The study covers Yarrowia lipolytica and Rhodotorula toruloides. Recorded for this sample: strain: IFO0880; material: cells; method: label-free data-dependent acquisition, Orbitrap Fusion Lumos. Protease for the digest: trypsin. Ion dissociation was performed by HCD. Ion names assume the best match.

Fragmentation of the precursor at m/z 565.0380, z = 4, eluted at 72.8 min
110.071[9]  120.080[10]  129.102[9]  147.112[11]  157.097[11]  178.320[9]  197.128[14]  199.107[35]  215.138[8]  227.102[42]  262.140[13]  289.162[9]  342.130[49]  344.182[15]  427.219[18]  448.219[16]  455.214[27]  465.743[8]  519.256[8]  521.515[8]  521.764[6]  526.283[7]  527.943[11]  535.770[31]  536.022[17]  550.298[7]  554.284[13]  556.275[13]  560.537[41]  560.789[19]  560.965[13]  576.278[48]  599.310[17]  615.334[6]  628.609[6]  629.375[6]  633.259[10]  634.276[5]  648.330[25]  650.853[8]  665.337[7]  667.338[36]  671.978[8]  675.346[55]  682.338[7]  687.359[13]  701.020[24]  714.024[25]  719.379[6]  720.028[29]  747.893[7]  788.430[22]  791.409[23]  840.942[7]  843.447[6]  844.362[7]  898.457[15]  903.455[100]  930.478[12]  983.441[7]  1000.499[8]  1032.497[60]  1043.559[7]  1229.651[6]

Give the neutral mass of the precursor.
2256.123 Da, obtained as 4 × (m/z − 1.00728).

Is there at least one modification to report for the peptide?
No, none.

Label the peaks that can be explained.
550.298 is y_4; 687.359 is y_5; 344.182 is y_5++; 843.447 is y_7; 930.478 is y_8; 465.743 is y_8++; 1043.559 is y_9; 1229.651 is y_11; 615.334 is y_11++; 650.853 is y_12++; 719.379 is y_13++; 747.893 is y_14++; 791.409 is y_15++; 527.943 is y_15+++; 840.942 is y_16++; 560.965 is y_16+++; 898.457 is y_17++; 599.310 is y_17+++; 648.330 is y_18+++; 1000.499 is y_19++; 667.338 is y_19+++; 701.020 is y_20+++; 720.028 is y_21+++; 157.097 is b_2; 129.102 is a_2; 560.537 is precursor-H2O++++; 110.071 is imm. H; 120.080 is imm. F; 560.789 is precursor-H2O++++ isotope

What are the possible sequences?
* VGTGFDVSGHASVLSGVHDFLR (99%)

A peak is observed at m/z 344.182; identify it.
m/z 344.182 is due to y_5++, that is, the last 5 residues (HDFLR), charge 2+.